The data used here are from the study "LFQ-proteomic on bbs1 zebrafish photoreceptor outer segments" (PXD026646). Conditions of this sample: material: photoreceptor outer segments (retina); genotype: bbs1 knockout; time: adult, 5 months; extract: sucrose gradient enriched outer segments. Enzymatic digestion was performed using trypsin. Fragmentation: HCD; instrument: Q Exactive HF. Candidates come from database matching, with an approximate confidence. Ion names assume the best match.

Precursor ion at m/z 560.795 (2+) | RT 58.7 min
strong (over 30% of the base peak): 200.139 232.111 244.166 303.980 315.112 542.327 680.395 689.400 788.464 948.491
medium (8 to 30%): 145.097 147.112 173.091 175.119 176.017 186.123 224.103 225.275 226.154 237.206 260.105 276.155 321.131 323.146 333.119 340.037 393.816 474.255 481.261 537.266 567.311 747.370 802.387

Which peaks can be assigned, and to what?
y1+ +K (147.112), y2+ +P (244.166), y5+ +GQL (542.327), y6+ +F (689.400), y7+ +V (788.464), y8+ +C(cam) (948.491), b2+ +AT (173.091), b3+ +C(cam) (333.119), y2-H2O+ (226.154), b3-H2O+ (315.112), a2+ (145.097), internal C(cam)V-CO (232.111), internal C(cam)V (260.105)

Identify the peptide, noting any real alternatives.
- ATC(cam)VFGQLPK (confident)